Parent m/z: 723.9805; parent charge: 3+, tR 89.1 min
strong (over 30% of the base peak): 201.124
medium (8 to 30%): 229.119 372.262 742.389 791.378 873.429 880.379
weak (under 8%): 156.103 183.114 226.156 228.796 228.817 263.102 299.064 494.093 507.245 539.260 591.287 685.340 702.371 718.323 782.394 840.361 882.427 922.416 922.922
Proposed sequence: DIFDPDHLRT[Phospho]PEDS[Phospho]PKK
Chance of being right: 90%
Alternatives: none found
Mods: phosphorylation on T10 and phosphorylation on S14
Molecular formula: C88H138N24O36P2
Theoretical neutral mass: 2168.9181 Da
Explained intensity: 66%
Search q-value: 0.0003
Protein: Oxidation resistance protein 1 (lmd-3, H2L003)
Position in protein: 217-233
Organism: Caenorhabditis elegans
Residues whose order the peaks leave open: D1-I2, F3-H7, L8-T10, P11-D13, P15-K17
Peak assignments:
201.124  a2
229.119  b2
791.378  y13-H3PO4++
372.262  y3
880.379  y7
263.102  internal FD
226.156  internal PK
840.361  b7
539.260  y4

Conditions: Source species: Caenorhabditis elegans. Recorded for this sample: material: whole animals, neuronal proteins labelled by TurboID; genotype: pan-neuronal pkc-1(A160E) gain of function; pan-neuronal TurboID; time: young adult; extract: streptavidin-enriched proteins, phosphopeptides. Proteolytic enzyme: trypsin. The mass spectrometer used was Q Exactive HF, with HCD as the fragmentation method.